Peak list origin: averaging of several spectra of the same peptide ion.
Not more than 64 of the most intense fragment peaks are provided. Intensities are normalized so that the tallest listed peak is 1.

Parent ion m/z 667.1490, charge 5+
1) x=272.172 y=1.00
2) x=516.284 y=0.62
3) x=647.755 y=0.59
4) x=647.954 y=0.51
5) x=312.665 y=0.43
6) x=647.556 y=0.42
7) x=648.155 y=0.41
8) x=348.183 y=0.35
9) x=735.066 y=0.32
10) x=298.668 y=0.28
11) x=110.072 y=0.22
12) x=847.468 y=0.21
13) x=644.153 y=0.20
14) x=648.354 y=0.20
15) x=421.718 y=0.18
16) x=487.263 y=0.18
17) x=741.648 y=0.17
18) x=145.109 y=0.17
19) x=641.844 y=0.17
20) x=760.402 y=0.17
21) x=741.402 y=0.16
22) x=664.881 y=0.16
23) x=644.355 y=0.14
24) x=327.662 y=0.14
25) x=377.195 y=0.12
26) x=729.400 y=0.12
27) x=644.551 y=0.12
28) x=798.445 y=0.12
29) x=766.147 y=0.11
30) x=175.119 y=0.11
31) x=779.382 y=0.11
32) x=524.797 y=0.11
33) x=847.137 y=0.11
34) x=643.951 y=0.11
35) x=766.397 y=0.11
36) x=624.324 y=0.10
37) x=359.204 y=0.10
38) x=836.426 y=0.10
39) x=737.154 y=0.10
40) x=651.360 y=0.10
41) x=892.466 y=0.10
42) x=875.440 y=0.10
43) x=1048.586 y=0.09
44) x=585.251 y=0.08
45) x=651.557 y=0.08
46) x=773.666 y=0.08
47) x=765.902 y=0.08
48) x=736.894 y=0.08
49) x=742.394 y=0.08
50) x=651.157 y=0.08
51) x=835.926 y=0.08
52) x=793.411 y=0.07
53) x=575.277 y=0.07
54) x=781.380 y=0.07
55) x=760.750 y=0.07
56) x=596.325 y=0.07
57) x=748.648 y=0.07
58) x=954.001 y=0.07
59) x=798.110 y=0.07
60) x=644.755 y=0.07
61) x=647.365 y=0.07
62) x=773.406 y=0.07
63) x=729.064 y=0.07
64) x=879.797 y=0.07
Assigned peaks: 175.119 -> y1 +R | 272.172 -> y2 +P | 575.277 -> y5 +SSE | 847.468 -> y6 +K[iTRAQ4plex] | 516.284 -> y8^2 +PS | 879.797 -> y21^3 | 359.204 -> b2 +[iTRAQ4plex]-VD | 487.263 -> b4 +AG | 624.324 -> b5 +H | 312.665 -> b5^2 | 348.183 -> b6^2 +A | 421.718 -> b7^2 +F | 664.881 -> b10^2 +LTK[iTRAQ4plex] | 596.325 -> a5 | 647.556 -> precursor-H3PO4^5 | 648.354 -> internal PPAREP | 760.402 -> internal PSK[iTRAQ4plex]SSE | 110.072 -> immonium H | 145.109 -> whole tag | 647.755 -> precursor-H3PO4^5 M+1 | 647.954 -> precursor-H3PO4^5 M+2 | 648.155 -> precursor-H3PO4^5 M+3
Match: [iTRAQ4plex]-VDAGHAFLTK[iTRAQ4plex]PPAREPASS[Phospho]PSK[iTRAQ4plex]SSEPR (confidence 0.75) or [iTRAQ4plex]-VDAGHAFLTK[iTRAQ4plex]PPAREPAS[Phospho]SPSK[iTRAQ4plex]SSEPR (confidence 0.10) or [iTRAQ4plex]-VDAGHAFLTK[iTRAQ4plex]PPAREPASSPS[Phospho]K[iTRAQ4plex]SSEPR (confidence 0.05)
Protein: Nuclear receptor corepressor 2 (Ncor2, Q9WU42) | Residues: 1911-1937 | Species: Mus musculus

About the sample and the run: Organism: Mus musculus. Fragmentation used: HCD.